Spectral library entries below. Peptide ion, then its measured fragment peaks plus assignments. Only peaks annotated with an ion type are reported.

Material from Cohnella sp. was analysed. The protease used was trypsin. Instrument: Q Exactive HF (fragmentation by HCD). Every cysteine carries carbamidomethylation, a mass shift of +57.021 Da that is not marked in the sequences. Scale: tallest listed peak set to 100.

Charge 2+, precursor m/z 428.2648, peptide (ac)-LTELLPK
1) 128.107	100 <a1>
2) 129.102	10 <y1-H2O>
3) 130.087	5 <y1-NH3>
4) 147.113	10 <y1>
5) 211.145	10 <int. LP>
6) 226.155	11 <y2-H2O>
7) 229.155	13 <a2>
8) 231.099	6 <int. TE>
9) 239.140	11 <b2-H2O>
10) 243.136	4 <int. EL>
11) 244.166	78 <y2>
12) 257.150	5 <b2>
13) 344.182	12 <int. TEL>
14) 357.250	7 <y3>
15) 368.183	6 <b3-H2O>
16) 386.191	10 <b3>
17) 470.334	7 <y4>
18) 499.276	6 <b4>
19) 581.366	3 <y5-H2O>
20) 599.376	17 <y5>
21) 700.425	26 <y6>
P(correct): 0.85